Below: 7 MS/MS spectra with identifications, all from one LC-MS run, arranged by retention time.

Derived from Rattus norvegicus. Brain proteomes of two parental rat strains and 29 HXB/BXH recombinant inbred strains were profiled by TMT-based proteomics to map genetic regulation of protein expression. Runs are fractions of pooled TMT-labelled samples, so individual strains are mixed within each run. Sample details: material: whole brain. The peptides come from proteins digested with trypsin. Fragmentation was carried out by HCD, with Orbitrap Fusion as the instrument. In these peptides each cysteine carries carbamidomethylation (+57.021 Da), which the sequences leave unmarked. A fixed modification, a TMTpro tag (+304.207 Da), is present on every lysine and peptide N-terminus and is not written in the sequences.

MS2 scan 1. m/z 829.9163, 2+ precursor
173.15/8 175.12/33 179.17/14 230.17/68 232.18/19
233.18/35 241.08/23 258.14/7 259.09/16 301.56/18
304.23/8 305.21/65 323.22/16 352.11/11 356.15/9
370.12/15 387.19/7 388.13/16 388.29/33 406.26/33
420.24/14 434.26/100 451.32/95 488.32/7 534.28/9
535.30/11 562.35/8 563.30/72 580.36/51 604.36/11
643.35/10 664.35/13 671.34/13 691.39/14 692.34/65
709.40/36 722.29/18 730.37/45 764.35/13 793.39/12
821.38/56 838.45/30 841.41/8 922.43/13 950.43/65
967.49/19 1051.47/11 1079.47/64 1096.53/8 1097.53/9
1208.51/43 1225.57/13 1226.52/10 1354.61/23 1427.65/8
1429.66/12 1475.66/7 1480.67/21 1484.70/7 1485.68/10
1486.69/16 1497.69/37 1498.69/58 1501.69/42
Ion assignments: y1 +K 451.32; y2 +E 580.36; y3 +E 709.40; y4 +E 838.45; y5 +E 967.49; y6 +E 1096.53; y7 +E 1225.57; b1 +E 434.26; b2 +E 563.30; b3 +E 692.34; b4 +E 821.38; b5 +E 950.43; b6 +E 1079.47; b7 +E 1208.51; y2-H2O 562.35; y3-H2O 691.39; a1 406.26; a2 535.30; a3 664.35; a4 793.39; a5 922.43; a6 1051.47; internal EE-H2O 241.08; internal EE 259.09; internal EEE-H2O 370.12; internal EEE 388.13; whole tag 305.21; y6 isotope 1097.53
Leading candidate: EEEEEEEK (confidence 99%)
Error: +0.0 ppm | Cleavages seen: 7 of 7 | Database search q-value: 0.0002

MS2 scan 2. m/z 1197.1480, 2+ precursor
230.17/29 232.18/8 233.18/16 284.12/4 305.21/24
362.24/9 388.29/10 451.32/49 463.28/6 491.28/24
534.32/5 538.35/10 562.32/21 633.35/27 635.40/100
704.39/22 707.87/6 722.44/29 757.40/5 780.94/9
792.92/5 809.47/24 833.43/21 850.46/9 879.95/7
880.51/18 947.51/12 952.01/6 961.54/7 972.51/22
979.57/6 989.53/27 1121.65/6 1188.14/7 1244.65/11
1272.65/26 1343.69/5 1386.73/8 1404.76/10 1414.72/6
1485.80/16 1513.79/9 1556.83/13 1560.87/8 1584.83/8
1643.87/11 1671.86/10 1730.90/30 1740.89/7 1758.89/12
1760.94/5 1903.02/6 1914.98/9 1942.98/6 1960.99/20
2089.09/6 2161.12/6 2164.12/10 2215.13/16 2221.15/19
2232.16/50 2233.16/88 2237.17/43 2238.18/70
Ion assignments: y1 +K 451.32; y2 +S 538.35; y3 +P 635.40; y4 +S 722.44; y5 +S 809.47; y6 +A 880.51; y7 +V 979.57; y9 +AA 1121.65; y12 +PGE 1404.76; y13 +R 1560.87; y13++ 780.94; y15 +AE 1760.94; y17 +AA 1903.02; y17++ 952.01; b1 +G 362.24; b2 +E 491.28; b3 +A 562.32; b4 +A 633.35; b5 +A 704.39; b6 +E 833.43; b7 +R 989.53; b10 +PGE 1272.65; b11 +A 1343.69; b12 +A 1414.72; b12++ 707.87; b13 +V 1513.79; b13++ 757.40; b14 +A 1584.83; b14++ 792.92; b15 +S 1671.86; b16 +S 1758.89; b16++ 879.95; b18 +PS 1942.98; b7-NH3 972.51; b16-H2O 1740.89; a2 463.28; a3 534.32; a7 961.54; a10 1244.65; a12 1386.73; a13 1485.80; a14 1556.83; a15 1643.87; a16 1730.90; a18 1914.98; prec-H2O++ 1188.14; internal PGE 284.12; whole tag 305.21
Leading candidate: GEAAAERPGEAAVASSPSK (confidence 99%)
Error: -1.2 ppm | Cleavages seen: 16 of 18 | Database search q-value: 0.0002

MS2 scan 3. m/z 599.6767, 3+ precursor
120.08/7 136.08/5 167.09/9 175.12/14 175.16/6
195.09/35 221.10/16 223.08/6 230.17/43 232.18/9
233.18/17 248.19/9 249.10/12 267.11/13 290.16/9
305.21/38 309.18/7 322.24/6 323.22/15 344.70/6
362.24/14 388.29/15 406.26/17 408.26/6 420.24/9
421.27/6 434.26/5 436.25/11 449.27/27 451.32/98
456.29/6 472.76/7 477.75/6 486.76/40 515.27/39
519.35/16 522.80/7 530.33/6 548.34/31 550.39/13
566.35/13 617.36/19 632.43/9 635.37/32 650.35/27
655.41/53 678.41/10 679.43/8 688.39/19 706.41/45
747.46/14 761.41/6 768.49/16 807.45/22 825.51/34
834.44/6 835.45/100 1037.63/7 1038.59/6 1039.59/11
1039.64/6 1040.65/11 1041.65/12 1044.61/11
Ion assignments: y1 +K 451.32; y3 +GF 655.41; y4 +L 768.49; y5 +G 825.51; b1 +G 362.24; b2 +S 449.27; b3 +V 548.34; b4 +S 635.37; b5 +A 706.41; b6 +E 835.45; b7++ +H 486.76; b8++ +G 515.27; b3-H2O 530.33; b4-H2O 617.36; b5-H2O 688.39; b7-H2O++ 477.75; a2 421.27; a5 678.41; a6 807.45; internal HG-CO 167.09; internal HG 195.09; internal EH-H2O 249.10; internal EH 267.11; Imm-F 120.08; whole tag 305.21
Leading candidate: GSVSAEHGLGFK (confidence 99%)
Error: +0.3 ppm | Cleavages seen: 10 of 11 | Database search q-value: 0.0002

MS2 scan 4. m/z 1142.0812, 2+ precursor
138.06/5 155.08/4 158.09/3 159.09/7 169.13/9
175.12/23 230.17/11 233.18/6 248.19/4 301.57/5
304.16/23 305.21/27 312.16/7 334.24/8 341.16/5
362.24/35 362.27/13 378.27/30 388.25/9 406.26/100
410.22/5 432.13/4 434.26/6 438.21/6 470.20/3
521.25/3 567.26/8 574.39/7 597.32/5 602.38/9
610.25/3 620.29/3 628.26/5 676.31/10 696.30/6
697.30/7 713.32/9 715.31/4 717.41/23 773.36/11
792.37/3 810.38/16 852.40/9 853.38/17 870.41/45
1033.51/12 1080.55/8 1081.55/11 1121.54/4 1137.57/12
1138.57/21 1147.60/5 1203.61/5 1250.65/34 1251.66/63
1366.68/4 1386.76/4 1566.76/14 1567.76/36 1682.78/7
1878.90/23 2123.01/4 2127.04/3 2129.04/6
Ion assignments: y1 +R 175.12; y2 +E 304.16; y5 +GWE 676.31; y6 +P 773.36; y7 +P 870.41; y9 +PL 1080.55; y10 +G 1137.57; y11 +L 1250.65; y14 +SND 1566.76; b1 +T 406.26; b3 +PV 602.38; b4 +D 717.41; b7 +SND 1033.51; b9 +LG 1203.61; y1-NH3 158.09; y7-H2O 852.40; y7-NH3 853.38; a1 378.27; a3 574.39; internal GP 155.08; internal PVD 312.16; internal PGW 341.16; internal DSND 432.13; internal PPGW 438.21; internal PGWE 470.20; internal PPGWE 567.26; internal PVDSND 628.26; internal PPGWEE 696.30; Imm-W 159.09; whole tag 305.21
Leading candidate: TPVDSNDLGPLPPGWEER (confidence 99%)
Error: -1.1 ppm | Cleavages seen: 11 of 17 | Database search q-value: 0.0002

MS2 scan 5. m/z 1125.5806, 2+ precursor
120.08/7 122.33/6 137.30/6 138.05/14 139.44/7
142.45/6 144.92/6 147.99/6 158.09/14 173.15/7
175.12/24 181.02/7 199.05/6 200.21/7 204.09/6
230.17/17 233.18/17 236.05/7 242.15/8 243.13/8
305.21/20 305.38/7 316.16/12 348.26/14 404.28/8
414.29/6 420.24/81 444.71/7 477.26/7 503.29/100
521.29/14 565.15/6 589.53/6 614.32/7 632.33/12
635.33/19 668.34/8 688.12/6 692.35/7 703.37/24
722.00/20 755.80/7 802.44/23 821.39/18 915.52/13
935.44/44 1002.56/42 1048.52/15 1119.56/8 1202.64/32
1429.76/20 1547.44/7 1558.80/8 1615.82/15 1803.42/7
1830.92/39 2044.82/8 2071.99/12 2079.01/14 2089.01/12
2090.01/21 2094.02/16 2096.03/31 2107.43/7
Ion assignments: y1 +R 175.12; y5 503.29; y6 +E 632.33; y7 +A 703.37; y8 +V 802.44; y9 +L 915.52; y10 +S 1002.56; y12 +AE 1202.64; y14 +NI 1429.76; y15 +E 1558.80; y16 +G 1615.82; y18 +TN 1830.92; b1 +D 420.24; b2 +T 521.29; b3 +N 635.33; b4 +G 692.35; b5 +E 821.39; b6 +N 935.44; b7 +I 1048.52; b8 +A 1119.56; y1-NH3 158.09; y3-NH3 316.16; y6-H2O 614.32; internal GLA 242.15; whole tag 305.21
Leading candidate: DTNGENIAESLVAEGLASR (confidence 99%)
Error: +0.3 ppm | Cleavages seen: 15 of 18 | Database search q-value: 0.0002

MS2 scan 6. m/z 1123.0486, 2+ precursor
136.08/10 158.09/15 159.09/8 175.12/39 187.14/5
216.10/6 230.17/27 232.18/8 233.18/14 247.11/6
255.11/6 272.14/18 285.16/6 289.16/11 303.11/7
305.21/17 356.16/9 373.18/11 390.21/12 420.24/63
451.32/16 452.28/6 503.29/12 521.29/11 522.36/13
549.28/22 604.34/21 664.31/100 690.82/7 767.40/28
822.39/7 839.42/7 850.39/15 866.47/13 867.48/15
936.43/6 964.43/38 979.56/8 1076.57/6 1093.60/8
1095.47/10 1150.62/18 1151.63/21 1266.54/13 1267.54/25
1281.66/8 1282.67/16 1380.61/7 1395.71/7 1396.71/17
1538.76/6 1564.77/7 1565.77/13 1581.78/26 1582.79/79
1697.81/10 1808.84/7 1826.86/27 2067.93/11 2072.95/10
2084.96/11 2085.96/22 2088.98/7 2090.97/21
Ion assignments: y1 +R 175.12; y2 +N 289.16; y3 +T 390.21; y4 +L 503.29; y5 +T 604.34; y6 +Y 767.40; y7 +V 866.47; y8 +I 979.56; y9 +N 1093.60; y10 +G 1150.62; y11 +M 1281.66; y12 +N 1395.71; y13 +W 1581.78; b1 +D 420.24; b2 +E 549.28; b3 +D 664.31; b4 +W 850.39; b5 +N 964.43; b6 +M 1095.47; b8 +GN 1266.54; y1-NH3 158.09; y2-NH3 272.14; y3-NH3 373.18; y9-NH3 1076.57; y13-NH3 1564.77; y15-NH3 1808.84; a2 521.29; a4 822.39; a5 936.43; internal TN 216.10; internal GNI 285.16; internal NMG 303.11; Imm-Y 136.08; Imm-W 159.09; whole tag 305.21; y7 isotope 867.48; y10 isotope 1151.63; y13-NH3 isotope 1565.77
Leading candidate: DEDWNMGNIVYTLTNR (confidence 99%)
Error: +0.9 ppm | Cleavages seen: 15 of 15 | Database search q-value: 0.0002

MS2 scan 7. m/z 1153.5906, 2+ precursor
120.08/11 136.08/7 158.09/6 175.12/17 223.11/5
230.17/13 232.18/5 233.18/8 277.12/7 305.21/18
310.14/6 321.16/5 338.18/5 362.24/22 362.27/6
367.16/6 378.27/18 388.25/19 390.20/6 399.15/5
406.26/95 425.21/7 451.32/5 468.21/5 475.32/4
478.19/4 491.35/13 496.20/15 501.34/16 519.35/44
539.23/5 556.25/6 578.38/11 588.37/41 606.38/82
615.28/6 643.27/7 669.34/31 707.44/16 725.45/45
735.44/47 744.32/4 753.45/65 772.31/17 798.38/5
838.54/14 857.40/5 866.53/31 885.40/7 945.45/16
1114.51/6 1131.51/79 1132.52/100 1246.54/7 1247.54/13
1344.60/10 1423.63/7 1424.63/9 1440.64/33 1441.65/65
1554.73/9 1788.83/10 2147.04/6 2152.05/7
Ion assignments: y1 +R 175.12; y2 +Y 338.18; y3 +S 425.21; y4 +M 556.25; y5 +L 669.34; y6 +E 798.38; y7 +F 945.45; y9 +GE 1131.51; y10 +D 1246.54; y12 +PP 1440.64; b1 +T 406.26; b2 +I 519.35; b3 +S 606.38; b4 +F 753.45; b5 +I 866.53; y1-NH3 158.09; y2-NH3 321.16; y4-NH3 539.23; y12-NH3 1423.63; b2-H2O 501.34; b3-H2O 588.37; b4-H2O 735.44; a1 378.27; a2 491.35; a3 578.38; a4 725.45; a5 838.54; internal EF 277.12; internal PPD 310.14; internal PPDG 367.16; internal FEL 390.20; internal PDGE 399.15; internal PPDGE 496.20; internal PPDGEF 643.27; Imm-F 120.08; Imm-Y 136.08; whole tag 305.21; y9 isotope 1132.52; y12-NH3 isotope 1424.63
Leading candidate: TISFIPPDGEFELMSYR (confidence 99%)
Error: +1.8 ppm | Cleavages seen: 14 of 16 | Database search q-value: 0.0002